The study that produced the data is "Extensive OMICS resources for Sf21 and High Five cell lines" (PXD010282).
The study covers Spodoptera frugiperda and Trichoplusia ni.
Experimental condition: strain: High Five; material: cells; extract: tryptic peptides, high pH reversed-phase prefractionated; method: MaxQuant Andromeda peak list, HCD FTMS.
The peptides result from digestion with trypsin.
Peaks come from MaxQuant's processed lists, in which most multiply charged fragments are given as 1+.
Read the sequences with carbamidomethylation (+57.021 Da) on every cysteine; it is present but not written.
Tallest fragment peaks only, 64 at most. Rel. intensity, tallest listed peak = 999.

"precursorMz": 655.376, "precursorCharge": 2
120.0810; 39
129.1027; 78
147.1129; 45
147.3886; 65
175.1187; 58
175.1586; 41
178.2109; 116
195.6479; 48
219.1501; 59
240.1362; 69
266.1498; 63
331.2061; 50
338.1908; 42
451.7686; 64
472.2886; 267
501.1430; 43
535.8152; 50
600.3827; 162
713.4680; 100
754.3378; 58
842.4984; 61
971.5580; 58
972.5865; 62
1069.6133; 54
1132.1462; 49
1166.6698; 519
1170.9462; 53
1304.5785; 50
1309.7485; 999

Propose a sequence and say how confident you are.
[Gln->pyro-Glu]-QKVEELKPSLR
Chance of being right: 99%

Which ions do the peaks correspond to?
{"y1": 175.12, "b2": 240.14, "y4": 472.29, "y9^2+": 535.82, "y5": 600.38, "y6": 713.47, "y7": 842.50, "y8": 971.56, "p": 1309.75}

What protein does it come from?
Signal recognition particle subunit SRP68 (LOC118264235, A0A2H1WXZ3, Spodoptera frugiperda), residues 211 to 221 (other genes whose proteins hold it: 1).